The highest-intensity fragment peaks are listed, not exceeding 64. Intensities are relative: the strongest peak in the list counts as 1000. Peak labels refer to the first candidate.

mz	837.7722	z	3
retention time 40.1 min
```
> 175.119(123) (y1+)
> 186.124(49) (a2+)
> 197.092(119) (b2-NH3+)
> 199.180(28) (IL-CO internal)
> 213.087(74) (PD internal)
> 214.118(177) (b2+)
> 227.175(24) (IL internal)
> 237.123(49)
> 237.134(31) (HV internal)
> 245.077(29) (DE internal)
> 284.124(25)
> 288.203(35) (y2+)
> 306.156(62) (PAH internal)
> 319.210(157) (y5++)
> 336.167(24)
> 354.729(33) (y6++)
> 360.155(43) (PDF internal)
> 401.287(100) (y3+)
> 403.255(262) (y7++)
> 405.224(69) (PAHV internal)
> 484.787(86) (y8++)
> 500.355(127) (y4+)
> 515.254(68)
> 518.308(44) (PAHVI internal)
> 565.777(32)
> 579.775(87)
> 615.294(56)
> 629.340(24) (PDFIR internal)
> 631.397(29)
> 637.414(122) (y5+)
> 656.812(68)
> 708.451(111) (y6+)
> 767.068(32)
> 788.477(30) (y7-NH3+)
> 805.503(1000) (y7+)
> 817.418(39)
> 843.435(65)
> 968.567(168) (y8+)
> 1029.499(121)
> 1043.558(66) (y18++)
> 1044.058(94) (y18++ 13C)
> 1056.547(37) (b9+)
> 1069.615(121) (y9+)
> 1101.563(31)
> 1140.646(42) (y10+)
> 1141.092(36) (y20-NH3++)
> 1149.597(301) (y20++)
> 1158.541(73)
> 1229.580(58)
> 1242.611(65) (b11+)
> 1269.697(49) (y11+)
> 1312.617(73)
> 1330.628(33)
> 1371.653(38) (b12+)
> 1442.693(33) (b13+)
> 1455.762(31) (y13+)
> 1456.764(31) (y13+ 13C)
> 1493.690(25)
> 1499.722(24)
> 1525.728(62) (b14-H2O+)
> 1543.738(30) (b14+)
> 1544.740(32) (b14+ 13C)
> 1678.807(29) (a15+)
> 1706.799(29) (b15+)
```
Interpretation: VNPDFIRVDADEATYPAHVILR, 99%
Chemical formula: C113H175N31O34; Mass error: +1.2 ppm; Share of listed intensity explained: 81%; Backbone bonds with an ion: 14 of 21; Measured neutral mass: 2510.295 Da; Residues the ladder does not order: V1-N2, P3-D4, F5-D9, A10-D11

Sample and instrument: Sample from Aliivibrio salmonicida LFI1238. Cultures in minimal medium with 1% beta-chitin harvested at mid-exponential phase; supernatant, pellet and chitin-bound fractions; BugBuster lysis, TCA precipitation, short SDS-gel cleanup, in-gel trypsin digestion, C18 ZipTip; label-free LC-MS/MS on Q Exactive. Enzyme: trypsin. Note that the data were acquired on Q Exactive with HCD fragmentation.